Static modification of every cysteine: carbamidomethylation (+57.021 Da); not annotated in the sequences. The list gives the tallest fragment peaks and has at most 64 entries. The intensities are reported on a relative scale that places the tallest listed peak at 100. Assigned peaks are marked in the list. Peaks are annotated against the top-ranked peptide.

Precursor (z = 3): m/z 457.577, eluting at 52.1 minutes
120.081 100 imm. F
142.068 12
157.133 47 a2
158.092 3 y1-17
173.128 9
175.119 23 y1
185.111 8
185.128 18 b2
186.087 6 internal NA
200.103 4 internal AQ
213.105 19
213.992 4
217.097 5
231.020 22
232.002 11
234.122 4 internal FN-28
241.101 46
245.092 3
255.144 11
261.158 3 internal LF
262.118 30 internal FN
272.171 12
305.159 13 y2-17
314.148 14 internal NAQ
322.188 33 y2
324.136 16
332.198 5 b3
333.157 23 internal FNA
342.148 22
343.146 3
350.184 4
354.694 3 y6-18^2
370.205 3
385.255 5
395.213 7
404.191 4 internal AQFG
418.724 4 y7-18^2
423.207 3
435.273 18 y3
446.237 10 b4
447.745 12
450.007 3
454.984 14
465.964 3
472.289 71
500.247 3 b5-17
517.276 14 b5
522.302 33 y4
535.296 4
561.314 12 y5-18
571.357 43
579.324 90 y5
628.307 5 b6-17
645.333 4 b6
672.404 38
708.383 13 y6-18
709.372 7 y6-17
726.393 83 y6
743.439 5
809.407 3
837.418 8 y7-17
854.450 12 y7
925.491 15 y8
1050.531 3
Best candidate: ALFNAQFGSIFR (confidence 99%)
Theoretical neutral mass: 1369.7143 Da | Backbone bonds with an ion: 10 of 11 | From protein: 5'-nucleotidase domain-containing protein 2 (NT5DC2, Q9H857) | Position in protein: 439-450 | Species: Homo sapiens

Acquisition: Taxonomy: Homo sapiens. For digestion, trypsin was used. Fragmentation mode: HCD.